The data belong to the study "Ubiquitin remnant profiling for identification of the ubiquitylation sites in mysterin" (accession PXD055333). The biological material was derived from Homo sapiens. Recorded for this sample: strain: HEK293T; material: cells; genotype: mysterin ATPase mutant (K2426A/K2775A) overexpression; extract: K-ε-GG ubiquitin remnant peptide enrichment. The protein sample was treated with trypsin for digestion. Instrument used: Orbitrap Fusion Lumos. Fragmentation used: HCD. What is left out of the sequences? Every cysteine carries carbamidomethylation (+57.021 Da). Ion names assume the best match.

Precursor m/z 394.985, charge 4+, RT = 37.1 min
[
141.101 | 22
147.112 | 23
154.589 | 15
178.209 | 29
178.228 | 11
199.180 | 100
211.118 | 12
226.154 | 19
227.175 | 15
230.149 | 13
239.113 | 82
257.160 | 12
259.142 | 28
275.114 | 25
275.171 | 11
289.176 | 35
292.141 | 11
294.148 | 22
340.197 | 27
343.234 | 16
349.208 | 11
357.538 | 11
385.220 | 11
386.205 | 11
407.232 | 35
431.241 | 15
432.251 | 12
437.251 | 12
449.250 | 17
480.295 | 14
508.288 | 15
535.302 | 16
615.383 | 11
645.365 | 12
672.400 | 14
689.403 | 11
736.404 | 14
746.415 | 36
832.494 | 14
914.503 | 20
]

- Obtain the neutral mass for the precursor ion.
  Neutral mass = 4 × (m/z − 1.00728) = 1575.911 Da.

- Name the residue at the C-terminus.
  Lysine (K).

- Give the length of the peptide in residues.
  The peptide has 13 residues.

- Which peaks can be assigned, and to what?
  147.11: y1+
275.17: y2+
645.37: y4+
746.42: y5+
914.50: y7+
227.18: b2+
257.16: y2-H2O+
385.22: y3-H2O+
386.21: y3-NH3+
199.18: a2+
340.20: internal-PKN
437.25: internal-PPKN
508.29: internal-PKNPA

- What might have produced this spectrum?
  LLPPKNPATK[GG]QQK
Match probability: 99%

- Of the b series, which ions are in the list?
  b2.

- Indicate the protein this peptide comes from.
  Copine-3 (CPNE3, O75131), residues 524 to 536.